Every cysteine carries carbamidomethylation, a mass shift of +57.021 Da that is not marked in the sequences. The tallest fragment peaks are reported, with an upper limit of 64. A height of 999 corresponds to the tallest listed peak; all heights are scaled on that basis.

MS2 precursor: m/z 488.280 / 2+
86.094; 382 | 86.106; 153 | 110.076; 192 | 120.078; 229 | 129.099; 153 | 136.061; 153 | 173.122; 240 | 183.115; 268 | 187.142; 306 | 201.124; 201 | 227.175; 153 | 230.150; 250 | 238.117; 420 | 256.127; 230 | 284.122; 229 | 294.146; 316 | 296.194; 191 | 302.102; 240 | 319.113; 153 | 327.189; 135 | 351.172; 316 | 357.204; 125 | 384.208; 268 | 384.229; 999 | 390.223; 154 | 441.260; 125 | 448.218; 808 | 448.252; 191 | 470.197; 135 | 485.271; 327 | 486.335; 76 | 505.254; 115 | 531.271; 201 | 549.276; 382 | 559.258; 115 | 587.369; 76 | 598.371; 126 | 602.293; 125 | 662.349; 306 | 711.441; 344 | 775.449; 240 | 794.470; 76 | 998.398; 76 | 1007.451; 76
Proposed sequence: VTLLTPGM[+15.9949]K
Estimated probability: 0.99
Alternative assignments: none close
Modified residues: oxidation on M8
Theoretical neutral mass: 974.5471 Da
Intensity explained: 42%
Precursor neutral mass: 974.545 Da
Fragment assignments: immonium L/I 86.094 | b2-H2O 183.115 | b2 201.124 | y2-CH4SO 230.150 | y2 294.146 | b3-H2O 296.194 | y3 351.172 | y4 448.218 | y5-CH4SO 485.271 | y5 549.276 | y6 662.349 | y7-CH4SO 711.441 | y7 775.449

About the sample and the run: The sample was prepared from Klebsiella pneumoniae. The sample: extract: phosphopeptide enrichment. Digest: trypsin. The spectra were recorded on TripleTOF 5600.